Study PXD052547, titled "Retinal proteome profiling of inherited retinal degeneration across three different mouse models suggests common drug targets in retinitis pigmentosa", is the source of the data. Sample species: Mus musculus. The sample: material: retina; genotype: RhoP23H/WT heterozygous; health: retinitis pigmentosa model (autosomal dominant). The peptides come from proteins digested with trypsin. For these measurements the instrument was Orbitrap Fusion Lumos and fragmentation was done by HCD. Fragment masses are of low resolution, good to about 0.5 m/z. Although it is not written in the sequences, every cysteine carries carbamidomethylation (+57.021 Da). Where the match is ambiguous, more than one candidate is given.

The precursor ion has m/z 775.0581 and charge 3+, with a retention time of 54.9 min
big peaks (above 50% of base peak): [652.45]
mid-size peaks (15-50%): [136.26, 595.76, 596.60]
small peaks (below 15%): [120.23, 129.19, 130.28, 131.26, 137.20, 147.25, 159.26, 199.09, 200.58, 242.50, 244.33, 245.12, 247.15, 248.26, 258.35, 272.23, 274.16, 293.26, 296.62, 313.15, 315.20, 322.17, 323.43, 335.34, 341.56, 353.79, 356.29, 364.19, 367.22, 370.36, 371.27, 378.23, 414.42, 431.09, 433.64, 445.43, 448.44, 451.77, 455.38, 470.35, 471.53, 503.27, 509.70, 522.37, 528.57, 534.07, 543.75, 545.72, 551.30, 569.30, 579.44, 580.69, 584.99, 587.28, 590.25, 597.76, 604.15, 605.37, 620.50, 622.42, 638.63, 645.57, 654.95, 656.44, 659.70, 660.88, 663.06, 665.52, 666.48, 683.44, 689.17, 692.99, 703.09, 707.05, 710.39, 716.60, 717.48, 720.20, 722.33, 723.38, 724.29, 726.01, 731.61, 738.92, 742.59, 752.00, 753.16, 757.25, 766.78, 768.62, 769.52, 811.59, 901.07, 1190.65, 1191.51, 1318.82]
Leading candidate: SAYEAGIQALKPPDAPGPDEAPK at M+1 [85%]
Mods: none; Monoisotopic mass: 2321.1539 Da; Matched intensity: 18%; Species: Mus musculus; Precursor neutral mass: 2322.152 Da (M+1 peak); Residues the ladder does not order: S1-A2, E4-A5, G6-L10, P12-G17, P18-E20
Marked peaks: y1-H2O at 129.19; imm(Y) at 136.26; y1 at 147.25; y2 at 244.33; y3 at 315.20; b3 at 322.17; b5 at 522.37; y12²⁺ at 595.76; y6 at 656.44; y13²⁺ at 659.70; y21³⁺ at 722.33; y12 at 1190.65